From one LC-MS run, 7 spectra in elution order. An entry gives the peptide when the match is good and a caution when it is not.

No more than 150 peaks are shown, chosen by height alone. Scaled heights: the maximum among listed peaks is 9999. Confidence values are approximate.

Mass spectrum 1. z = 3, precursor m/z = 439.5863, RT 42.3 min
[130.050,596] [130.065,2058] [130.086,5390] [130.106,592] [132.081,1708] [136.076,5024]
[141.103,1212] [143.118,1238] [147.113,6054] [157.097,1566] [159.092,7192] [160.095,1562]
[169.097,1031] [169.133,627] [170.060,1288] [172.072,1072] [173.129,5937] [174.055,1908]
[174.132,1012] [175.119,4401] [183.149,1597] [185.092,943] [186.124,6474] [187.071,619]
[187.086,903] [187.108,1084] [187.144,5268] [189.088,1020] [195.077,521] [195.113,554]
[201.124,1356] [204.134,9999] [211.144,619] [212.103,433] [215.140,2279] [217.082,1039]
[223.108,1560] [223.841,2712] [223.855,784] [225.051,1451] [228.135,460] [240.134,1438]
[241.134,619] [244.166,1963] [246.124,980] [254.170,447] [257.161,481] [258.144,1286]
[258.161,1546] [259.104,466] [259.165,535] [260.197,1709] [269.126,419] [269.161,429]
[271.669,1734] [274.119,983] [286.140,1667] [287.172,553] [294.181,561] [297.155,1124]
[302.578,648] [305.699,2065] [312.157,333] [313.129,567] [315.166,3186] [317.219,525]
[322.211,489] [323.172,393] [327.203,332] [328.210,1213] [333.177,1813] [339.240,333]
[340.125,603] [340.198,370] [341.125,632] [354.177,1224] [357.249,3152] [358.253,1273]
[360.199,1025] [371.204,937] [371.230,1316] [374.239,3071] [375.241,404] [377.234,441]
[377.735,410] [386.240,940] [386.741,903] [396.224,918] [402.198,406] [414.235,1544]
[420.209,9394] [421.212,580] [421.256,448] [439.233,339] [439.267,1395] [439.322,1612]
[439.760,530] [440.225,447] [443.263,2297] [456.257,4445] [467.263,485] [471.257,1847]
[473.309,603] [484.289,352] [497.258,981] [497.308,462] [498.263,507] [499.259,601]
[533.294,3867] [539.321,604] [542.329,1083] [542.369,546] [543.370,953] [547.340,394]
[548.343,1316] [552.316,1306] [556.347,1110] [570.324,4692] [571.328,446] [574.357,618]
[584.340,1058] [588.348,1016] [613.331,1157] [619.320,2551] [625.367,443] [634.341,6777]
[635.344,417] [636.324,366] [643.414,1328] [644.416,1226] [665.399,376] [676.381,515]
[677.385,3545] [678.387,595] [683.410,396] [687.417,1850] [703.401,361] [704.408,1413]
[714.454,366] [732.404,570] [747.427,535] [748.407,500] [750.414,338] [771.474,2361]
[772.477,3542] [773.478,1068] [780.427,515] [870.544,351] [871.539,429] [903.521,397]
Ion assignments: no ion series assigned
Shortlist: no reliable match

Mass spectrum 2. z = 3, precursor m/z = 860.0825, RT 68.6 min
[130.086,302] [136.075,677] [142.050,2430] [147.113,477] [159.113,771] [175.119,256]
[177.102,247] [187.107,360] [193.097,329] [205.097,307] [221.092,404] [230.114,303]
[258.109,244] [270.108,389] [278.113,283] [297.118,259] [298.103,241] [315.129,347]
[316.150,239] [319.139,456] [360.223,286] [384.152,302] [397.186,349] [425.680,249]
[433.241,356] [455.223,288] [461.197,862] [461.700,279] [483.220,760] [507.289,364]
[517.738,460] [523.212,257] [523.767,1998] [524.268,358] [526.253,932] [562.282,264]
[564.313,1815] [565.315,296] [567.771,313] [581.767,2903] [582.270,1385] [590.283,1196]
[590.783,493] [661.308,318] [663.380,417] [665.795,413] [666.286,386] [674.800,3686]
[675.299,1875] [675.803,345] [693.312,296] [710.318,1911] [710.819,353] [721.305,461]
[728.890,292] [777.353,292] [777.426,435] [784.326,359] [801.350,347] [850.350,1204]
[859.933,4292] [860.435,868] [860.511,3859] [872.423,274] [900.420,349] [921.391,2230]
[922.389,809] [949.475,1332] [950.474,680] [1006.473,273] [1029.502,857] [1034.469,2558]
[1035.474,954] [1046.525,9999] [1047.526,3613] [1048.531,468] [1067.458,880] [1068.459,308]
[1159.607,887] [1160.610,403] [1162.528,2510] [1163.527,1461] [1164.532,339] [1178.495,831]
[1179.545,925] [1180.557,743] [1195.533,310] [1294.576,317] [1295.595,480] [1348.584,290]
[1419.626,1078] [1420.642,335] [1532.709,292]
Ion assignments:
  147.113 y1 +K
  360.223 y3 +NV
  507.289 y4 +F
  564.313 y5 +G
  663.380 y6 +V
  777.426 y7 +N
  949.475 y9 +GD
  1046.525 y10 +P
  523.767 y10^2+
  1159.607 y11 +L
  187.107 b2 +SV
  316.150 b3 +E
  721.305 b6 +MHH
  850.350 b7 +E
  425.680 b7^2+
  921.391 b8 +A
  461.197 b8^2+
  1034.469 b9 +L
  517.738 b9^2+
  1162.528 b10 +Q
  581.767 b10^2+
  1348.584 b11 +E[Carbamidomethyl]
  674.800 b11^2+
  1419.626 b12 +A
  710.318 b12^2+
  1532.709 b13 +L
  130.086 y1-NH3
  1029.502 y10-NH3
  665.795 b11-H2O^2+
  666.286 b11-NH3^2+
  159.113 a2
  693.312 a6
  1006.473 a9
  177.102 int(GF-CO)
  205.097 int(GF)
  230.114 int(E[Carbamidomethyl]A-CO)
  258.109 int(E[Carbamidomethyl]A)
  270.108 int(PGD)
  297.118 int(QE[Carbamidomethyl]-H2O)
  315.129 int(QE[Carbamidomethyl])
  319.139 int(GFN)
  384.152 int(PGDN)
  483.220 int(PGDNV)
  461.700 b8^2+ M+1
  524.268 y10^2+ M+1
  565.315 y5 M+1
  582.270 b10^2+ M+1
  675.299 b11^2+ M+1
  675.803 b11^2+ M+2
  710.819 b12^2+ M+1
  922.389 b8 M+1
  950.474 y9 M+1
  1035.474 b9 M+1
  1047.526 y10 M+1
  1048.531 y10 M+2
  1160.610 y11 M+1
  1163.527 b10 M+1
  1164.532 b10 M+2
  1420.642 b12 M+1
Shortlist:
#1 SVEMHHEALQE[Carbamidomethyl]ALPGDNVGFNVK (90%)

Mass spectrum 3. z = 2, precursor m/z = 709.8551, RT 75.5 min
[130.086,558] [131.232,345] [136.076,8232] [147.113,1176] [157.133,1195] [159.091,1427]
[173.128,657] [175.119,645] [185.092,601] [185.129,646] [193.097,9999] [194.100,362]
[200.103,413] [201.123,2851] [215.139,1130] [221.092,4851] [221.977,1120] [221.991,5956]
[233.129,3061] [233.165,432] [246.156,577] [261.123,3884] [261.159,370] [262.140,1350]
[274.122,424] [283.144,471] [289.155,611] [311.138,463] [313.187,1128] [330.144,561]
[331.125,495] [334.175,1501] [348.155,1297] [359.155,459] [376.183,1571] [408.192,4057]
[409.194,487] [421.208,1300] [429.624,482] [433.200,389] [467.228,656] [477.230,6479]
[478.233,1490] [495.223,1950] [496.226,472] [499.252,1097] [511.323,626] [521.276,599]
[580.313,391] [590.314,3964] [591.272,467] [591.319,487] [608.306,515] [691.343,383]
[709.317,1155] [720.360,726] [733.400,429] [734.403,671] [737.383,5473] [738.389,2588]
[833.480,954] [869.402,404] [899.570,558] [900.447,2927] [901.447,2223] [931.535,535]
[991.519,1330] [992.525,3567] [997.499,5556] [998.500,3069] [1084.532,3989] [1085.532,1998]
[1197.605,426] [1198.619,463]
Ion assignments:
  147.113 y1 +K
  262.140 y2 +D
  376.183 y3 +N
  477.230 y4 +T
  590.314 y5 +I
  737.383 y6 +F
  900.447 y7 +Y
  997.499 y8 +P
  499.252 y8^2+
  1084.532 y9 +S
  1197.605 y10 +I
  221.092 b2 +GY
  334.175 b3 +I
  421.208 b4 +S
  130.086 y1-NH3
  359.155 y3-NH3
  720.360 y6-NH3
  193.097 a2
  173.128 int(IS-CO)
  185.092 int(SP)
  201.123 int(IS)
  215.139 int(IT)
  233.129 int(PY-CO)
  233.165 int(FI-CO)
  261.123 int(PY)
  261.159 int(FI)
  283.144 int(YF-CO)
  311.138 int(YF)
  330.144 int(SPY-H2O)
  331.125 int(TND)
  348.155 int(SPY)
  408.192 int(PYF)
  495.223 int(SPYF)
  521.276 int(PYFI)
  136.076 imm. Y
  194.100 a2 M+1
  409.194 int(PYF) M+1
  478.233 y4 M+1
  496.226 int(SPYF) M+1
  591.319 y5 M+1
  738.389 y6 M+1
  901.447 y7 M+1
  998.500 y8 M+1
  1085.532 y9 M+1
  1198.619 y10 M+1
Shortlist:
#1 GYISPYFITNDK at M+1 (99%)

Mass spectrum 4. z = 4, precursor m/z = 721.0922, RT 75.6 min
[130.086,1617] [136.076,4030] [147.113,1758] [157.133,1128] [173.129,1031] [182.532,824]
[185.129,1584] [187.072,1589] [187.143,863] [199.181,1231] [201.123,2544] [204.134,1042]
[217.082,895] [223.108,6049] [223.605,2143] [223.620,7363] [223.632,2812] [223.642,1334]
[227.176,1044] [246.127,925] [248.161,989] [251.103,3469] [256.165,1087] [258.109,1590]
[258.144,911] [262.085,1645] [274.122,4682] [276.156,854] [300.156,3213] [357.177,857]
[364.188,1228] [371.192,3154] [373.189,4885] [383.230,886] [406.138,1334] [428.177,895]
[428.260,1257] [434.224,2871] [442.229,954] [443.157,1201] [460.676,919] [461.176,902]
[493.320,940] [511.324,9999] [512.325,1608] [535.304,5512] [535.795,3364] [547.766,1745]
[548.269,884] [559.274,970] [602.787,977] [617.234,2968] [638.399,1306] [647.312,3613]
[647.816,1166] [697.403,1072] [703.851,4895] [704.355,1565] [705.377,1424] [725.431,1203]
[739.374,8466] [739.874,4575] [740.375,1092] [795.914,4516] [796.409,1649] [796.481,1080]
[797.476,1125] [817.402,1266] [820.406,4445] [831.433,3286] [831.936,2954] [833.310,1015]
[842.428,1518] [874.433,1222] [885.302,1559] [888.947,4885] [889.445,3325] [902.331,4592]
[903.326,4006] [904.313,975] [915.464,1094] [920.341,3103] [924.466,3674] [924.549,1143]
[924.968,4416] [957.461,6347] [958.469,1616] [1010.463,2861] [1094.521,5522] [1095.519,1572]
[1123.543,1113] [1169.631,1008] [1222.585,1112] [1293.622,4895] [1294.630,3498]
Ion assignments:
  147.113 y1 +K
  276.156 y2 +E
  434.224 y4 +GT
  705.377 y7 +AVT
  820.406 y8 +D
  957.461 y9 +H
  1094.521 y10 +H
  547.766 y10^2+
  1222.585 y11 +Q
  1293.622 y12 +A
  647.312 y12^2+
  703.851 y13^2+ +I
  739.374 y14^2+ +A
  795.914 y15^2+ +L
  831.433 y16^2+ +A
  888.947 y17^2+ +D
  924.466 y18^2+ +A
  262.085 b2 +M[Oxidation]N
  406.138 b4 +SG
  617.234 b6 +PN
  833.310 b8 +TD
  920.341 b9 +S
  130.086 y1-NH3
  258.144 y2-H2O
  602.787 y11-H2O^2+
  915.464 y18-H2O^2+
  902.331 b9-H2O
  157.133 int(LA-CO)
  173.129 int(SL-CO)
  185.129 int(LA)
  187.072 int(AD)
  201.123 int(SL)
  217.082 int(TD)
  256.165 int(ALA)
  258.109 int(ADA)
  300.156 int(LAD)
  371.192 int(LADA)
  428.177 int(PNTD)
  548.269 y10^2+ M+1
  647.816 y12^2+ M+1
  704.355 y13^2+ M+1
  739.874 y14^2+ M+1
  740.375 y14^2+ M+2
  796.409 y15^2+ M+1
  831.936 y16^2+ M+1
  889.445 y17^2+ M+1
  924.968 y18^2+ M+1
  958.469 y9 M+1
  1095.519 y10 M+1
  1294.630 y12 M+1
Shortlist:
#1 M[Oxidation]NSGPNTDSLADALAIAQHHDAVTGTEK at M+1 (99%)

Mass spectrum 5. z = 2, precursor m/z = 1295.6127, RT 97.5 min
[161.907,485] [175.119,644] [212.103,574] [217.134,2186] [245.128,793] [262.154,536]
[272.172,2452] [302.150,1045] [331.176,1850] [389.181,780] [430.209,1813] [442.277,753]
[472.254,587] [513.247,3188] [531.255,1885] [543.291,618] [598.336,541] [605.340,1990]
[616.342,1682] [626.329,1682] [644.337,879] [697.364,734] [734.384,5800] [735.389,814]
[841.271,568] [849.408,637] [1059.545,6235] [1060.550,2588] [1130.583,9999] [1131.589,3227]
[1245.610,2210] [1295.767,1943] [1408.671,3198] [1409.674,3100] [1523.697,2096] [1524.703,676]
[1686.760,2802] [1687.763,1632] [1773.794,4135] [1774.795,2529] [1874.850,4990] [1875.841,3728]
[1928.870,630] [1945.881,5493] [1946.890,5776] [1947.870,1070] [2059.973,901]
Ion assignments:
  175.119 y1 +R
  272.172 y2 +P
  442.277 y4 +GL
  605.340 y5 +Y
  734.384 y6 +E
  849.408 y7 +D
  1059.545 y9 +PL
  1130.583 y10 +A
  1245.610 y11 +D
  1408.671 y12 +Y
  1523.697 y13 +D
  1686.760 y14 +Y
  1773.794 y15 +S
  1874.850 y16 +T
  1945.881 y17 +A
  531.255 b6
  644.337 b7 +I
  212.103 b3-H2O
  513.247 b6-H2O
  626.329 b7-H2O
  697.364 b8-H2O
  616.342 a7
  217.134 int(PF-CO)
  245.128 int(PF)
  302.150 int(GPF)
  735.389 y6 M+1
  1060.550 y9 M+1
  1131.589 y10 M+1
  1409.674 y12 M+1
  1524.703 y13 M+1
  1687.763 y14 M+1
  1774.795 y15 M+1
  1875.841 y16 M+1
  1946.890 y17 M+1
Shortlist:
#1 TAGGPFIATSYDYDAPLDEYGLPR at M+1 (99%)

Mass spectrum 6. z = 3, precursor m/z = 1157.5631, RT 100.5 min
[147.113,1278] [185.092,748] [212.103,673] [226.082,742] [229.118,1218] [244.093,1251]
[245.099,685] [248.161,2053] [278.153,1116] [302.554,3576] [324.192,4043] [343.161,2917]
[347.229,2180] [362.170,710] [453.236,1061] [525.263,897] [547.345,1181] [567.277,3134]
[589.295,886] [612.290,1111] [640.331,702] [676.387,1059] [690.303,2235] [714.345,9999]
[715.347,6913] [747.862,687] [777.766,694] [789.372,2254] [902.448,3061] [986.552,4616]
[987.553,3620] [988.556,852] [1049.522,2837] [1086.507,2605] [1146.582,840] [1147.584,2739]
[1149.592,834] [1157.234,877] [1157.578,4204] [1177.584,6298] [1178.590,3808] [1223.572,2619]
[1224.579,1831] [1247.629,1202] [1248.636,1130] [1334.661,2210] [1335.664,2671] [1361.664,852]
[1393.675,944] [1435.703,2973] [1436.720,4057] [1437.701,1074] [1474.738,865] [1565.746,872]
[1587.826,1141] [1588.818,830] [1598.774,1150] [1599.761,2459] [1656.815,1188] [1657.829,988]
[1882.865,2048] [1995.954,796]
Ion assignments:
  147.113 y1 +K
  278.153 y2 +M
  1086.507 y9
  1223.572 y10 +H
  612.290 y10^2+
  1393.675 y12 +GI
  747.862 y13^2+ +T
  1565.746 y14 +A
  1882.865 y17 +GME
  1995.954 y18 +I
  690.303 b5
  789.372 b6 +V
  902.448 b7 +L
  1049.522 b8 +F
  525.263 b8^2+
  1177.584 b9 +Q
  589.295 b9^2+
  1361.664 b11 +PS
  1474.738 b12 +L
  1587.826 b13 +I
  1149.592 a9
  1157.234 prec^3+
  1157.578 prec^3+ M+1
  1178.590 b9 M+1
  1224.579 y10 M+1
  1588.818 b13 M+1
Shortlist:
#1 FRC[Carbamidomethyl]PEVLFQPSLIGMEATGIHETTYNSIMK at M+1 (90%)

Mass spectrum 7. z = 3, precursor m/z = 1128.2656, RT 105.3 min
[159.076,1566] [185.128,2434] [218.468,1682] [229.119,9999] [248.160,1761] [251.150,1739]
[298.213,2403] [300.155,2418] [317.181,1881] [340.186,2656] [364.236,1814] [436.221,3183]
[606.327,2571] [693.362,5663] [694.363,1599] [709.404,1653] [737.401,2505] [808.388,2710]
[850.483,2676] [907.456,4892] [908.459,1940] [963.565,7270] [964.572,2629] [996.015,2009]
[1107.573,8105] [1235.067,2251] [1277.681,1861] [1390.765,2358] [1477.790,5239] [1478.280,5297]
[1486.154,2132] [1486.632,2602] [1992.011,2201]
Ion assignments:
  248.160 y2 +TK
  436.221 y4 +GM
  606.327 y6 +GI
  693.362 y7 +S
  808.388 y8 +D
  907.456 y9 +V
  1107.573 y11 +SI
  996.015 y19^2+
  229.119 b2 +LD
  300.155 b3 +A
  1277.681 b11
  1390.765 b12 +I
  251.150 int(IH)
  340.186 int(PEL)
  364.236 int(IHI)
  737.401 int(PELFIH)
  694.363 y7 M+1
  908.459 y9 M+1
Shortlist:
#1 LDAQPELFIHIIPDKTNNTLSIVDSGIGMTK at M+2 (85%)

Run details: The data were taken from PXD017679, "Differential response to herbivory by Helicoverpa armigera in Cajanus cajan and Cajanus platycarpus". The sample was prepared from Cajanus cajan. Leaf protein extraction, FASP digestion with trypsin, C18 stage-tip cleanup, LC-MS/MS on Q Exactive HF. The digestion used trypsin. These spectra were measured on Q Exactive HF.